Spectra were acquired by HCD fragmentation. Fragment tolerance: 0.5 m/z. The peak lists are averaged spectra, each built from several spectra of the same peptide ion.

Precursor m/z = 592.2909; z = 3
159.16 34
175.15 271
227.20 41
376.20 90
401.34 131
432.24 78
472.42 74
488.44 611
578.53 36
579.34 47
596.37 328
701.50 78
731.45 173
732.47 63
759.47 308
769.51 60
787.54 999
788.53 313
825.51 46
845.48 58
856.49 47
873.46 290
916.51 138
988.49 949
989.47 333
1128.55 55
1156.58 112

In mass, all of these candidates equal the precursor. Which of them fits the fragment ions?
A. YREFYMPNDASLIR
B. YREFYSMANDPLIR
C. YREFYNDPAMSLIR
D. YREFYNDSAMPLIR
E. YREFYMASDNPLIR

Choose C, YREFYNDPAMSLIR. Matches among the b and y ions: 6 for A, 4 for B, 10 for C, 7 for D and 4 for E.

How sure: 99%
Annotated peaks:
- y1, 175.15
- y3, 401.34
- b3-NH3, 432.24
- y4, 488.44
- b4, 596.37
- a5, 731.45
- b5, 759.47
- y7-H2O, 769.51
- y7, 787.54
- y7 iso1, 788.53
- a6, 845.48
- b6-NH3, 856.49
- b6, 873.46
- b7, 988.49
- b7 iso1, 989.47
- a9, 1128.55
- b9, 1156.58